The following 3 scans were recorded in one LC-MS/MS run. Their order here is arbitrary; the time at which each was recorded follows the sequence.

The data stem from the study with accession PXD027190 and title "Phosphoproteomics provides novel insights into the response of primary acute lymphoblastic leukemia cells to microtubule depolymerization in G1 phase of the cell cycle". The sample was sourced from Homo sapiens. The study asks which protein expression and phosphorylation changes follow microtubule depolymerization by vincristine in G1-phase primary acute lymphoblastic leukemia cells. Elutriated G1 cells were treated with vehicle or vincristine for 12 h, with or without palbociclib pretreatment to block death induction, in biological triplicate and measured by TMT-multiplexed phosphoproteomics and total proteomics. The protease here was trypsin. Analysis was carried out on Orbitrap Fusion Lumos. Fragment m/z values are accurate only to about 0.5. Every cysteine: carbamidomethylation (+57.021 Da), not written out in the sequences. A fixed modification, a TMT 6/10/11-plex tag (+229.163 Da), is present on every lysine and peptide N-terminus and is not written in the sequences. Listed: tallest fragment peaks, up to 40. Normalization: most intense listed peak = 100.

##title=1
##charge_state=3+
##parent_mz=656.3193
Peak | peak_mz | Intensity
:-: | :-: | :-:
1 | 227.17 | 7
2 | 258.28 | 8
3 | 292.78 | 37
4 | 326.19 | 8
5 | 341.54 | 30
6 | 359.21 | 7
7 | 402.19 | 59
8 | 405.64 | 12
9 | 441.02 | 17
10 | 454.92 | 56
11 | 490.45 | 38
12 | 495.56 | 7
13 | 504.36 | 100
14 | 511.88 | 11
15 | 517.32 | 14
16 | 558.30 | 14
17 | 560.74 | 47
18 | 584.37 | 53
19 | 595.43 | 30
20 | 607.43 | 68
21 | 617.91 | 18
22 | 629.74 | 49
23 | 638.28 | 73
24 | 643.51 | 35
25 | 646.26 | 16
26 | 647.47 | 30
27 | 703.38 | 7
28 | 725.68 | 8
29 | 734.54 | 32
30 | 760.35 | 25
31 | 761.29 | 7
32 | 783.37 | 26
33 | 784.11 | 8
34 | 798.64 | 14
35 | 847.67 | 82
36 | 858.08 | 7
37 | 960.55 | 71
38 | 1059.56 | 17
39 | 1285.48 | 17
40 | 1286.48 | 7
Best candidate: ERS[Phospho]PEVLSGGEDGAVR (99%)
Fragment matches: 504.36 -> b6(2+) | 847.67 -> b14(2+) | 960.55 -> y10 | 402.19 -> y4 | 454.92 -> b5(2+) | 560.74 -> b7(2+) | 292.78 -> b3-H3PO4(2+) | 643.51 -> y13(2+) | 734.54 -> b12-H3PO4(2+) | 341.54 -> b4-H3PO4(2+) or b3(2+) | 783.37 -> b12(2+) | 760.35 -> y8 | 1285.48 -> y13 | 1059.56 -> y11 | 646.26 -> y6 | 798.64 -> b14-H3PO4(2+) | 517.32 -> y5 | 405.64 -> b5-H3PO4(2+) | 511.88 -> b7-H3PO4(2+) | 725.68 -> b11(2+) | 258.28 -> b2(2+) | 1286.48 -> y13 iso1 | 703.38 -> y7 | 359.21 -> b1
tR = 18.5 min

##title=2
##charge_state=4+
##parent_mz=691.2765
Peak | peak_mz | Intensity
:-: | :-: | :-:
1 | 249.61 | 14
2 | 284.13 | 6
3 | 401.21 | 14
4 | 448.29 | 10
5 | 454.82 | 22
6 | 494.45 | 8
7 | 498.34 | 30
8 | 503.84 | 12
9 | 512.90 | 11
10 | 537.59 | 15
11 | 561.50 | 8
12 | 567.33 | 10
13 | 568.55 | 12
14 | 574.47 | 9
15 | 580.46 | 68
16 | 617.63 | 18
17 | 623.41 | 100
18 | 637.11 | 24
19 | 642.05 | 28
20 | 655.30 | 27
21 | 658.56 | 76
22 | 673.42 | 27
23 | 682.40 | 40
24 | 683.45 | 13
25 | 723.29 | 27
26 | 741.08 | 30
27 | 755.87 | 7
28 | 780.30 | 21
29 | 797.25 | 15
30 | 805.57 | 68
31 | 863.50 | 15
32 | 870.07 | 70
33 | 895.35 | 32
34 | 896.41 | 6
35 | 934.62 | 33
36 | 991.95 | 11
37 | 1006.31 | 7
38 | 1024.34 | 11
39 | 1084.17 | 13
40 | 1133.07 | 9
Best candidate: HFFHHADEDDEEEDDS[Phospho]PPER (99%)
Fragment matches: 623.41 -> b13(3+) | 870.07 -> b12(2+) | 805.57 -> b11(2+) | 580.46 -> b12(3+) | 682.40 -> y6-H3PO4 | 934.62 -> b13(2+) | 895.35 -> y7 | 741.08 -> b10(2+) | 498.34 -> y4 | 642.05 -> y10(2+) | 780.30 -> y6 | 537.59 -> b11(3+) | 863.50 -> b19(3+) | 797.25 -> y7-H3PO4 | 249.61 -> y4(2+) | 401.21 -> y3 | 1084.17 -> b16-H3PO4(2+) | 503.84 -> b6(2+) | 512.90 -> y8(2+) | 991.95 -> b14(2+) | 1024.34 -> y8 | 448.29 -> y7(2+) | 567.33 -> y5-H3PO4 | 1133.07 -> b16(2+) | 561.50 -> b7(2+) | 494.45 -> b10(3+) | 755.87 -> b16(3+) | 284.13 -> y5-H3PO4(2+) | 896.41 -> y7 iso1
tR = 16.6 min

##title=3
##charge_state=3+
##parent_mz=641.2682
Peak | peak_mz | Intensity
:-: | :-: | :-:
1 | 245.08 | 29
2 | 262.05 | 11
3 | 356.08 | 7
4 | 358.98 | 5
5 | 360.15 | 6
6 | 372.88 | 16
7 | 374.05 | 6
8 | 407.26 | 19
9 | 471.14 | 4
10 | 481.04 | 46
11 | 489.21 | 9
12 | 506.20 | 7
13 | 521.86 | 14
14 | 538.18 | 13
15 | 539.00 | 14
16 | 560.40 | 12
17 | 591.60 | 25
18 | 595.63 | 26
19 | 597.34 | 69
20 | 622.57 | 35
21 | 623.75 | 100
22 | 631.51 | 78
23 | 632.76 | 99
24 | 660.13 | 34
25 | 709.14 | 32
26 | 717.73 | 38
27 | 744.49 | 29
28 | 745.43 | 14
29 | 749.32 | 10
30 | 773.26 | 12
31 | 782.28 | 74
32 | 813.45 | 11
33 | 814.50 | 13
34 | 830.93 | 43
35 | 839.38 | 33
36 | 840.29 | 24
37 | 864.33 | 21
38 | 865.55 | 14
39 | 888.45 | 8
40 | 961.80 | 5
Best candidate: NSSLLS[Phospho]FDNEDENE (98%)
Fragment matches: 631.51 -> b4 | 782.28 -> b12-H3PO4(2+) | 481.04 -> b7-H3PO4(2+) | 830.93 -> b12(2+) | 717.73 -> b11-H3PO4(2+) | 660.13 -> b10-H3PO4(2+) | 839.38 -> b13-H3PO4(2+) | 709.14 -> b10(2+) | 744.49 -> b5 | 245.08 -> y2-NH3 | 595.63 -> b9-H3PO4(2+) | 864.33 -> y7 | 745.43 -> b5 iso1 | 538.18 -> b8-H3PO4(2+) | 813.45 -> b6-H3PO4 | 262.05 -> y2 | 749.32 -> y6 | 489.21 -> y4-NH3 | 506.20 -> y4
tR = 34.6 min